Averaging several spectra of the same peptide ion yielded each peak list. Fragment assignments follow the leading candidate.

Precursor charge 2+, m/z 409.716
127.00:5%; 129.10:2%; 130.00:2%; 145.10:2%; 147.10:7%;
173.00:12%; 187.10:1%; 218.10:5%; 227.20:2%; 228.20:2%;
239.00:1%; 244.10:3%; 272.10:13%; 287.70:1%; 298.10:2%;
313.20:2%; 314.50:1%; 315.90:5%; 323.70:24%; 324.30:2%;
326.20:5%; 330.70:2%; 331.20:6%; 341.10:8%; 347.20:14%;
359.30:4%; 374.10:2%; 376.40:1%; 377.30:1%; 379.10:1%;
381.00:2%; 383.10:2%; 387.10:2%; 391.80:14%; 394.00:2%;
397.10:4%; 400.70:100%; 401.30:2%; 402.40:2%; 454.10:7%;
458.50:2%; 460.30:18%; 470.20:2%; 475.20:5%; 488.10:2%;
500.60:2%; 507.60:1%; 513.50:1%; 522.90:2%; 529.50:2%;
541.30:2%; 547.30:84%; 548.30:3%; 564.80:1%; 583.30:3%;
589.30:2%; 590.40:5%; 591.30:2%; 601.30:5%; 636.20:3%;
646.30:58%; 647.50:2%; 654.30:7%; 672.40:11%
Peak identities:
y1 +K: 147.10
y2 +A: 218.10
y3 +I: 331.20
y4 +E: 460.30
y5 +S: 547.30
y6 +V: 646.30
y6^2: 323.70
b2 +GD: 173.00
b3 +V: 272.10
b5 +SE: 488.10
b6 +I: 601.30
b7 +A: 672.40
b4-18: 341.10
b6-18: 583.30
b7-18: 654.30
a3: 244.10
precursor-18^2: 400.70
y5 iso1: 548.30
Leading candidate: GDVSEIAK
Posterior probability: 0.99
Explained intensity: 74%; Bonds covered: 6 of 7; From protein: Hydroxymethylglutaryl-CoA synthase (hcs1, P54874); Organism: Schizosaccharomyces pombe

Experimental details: The origin of the sample is Schizosaccharomyces pombe. Fragmentation technique: CID. Low-resolution MS/MS; allow 0.5 m/z on fragment masses.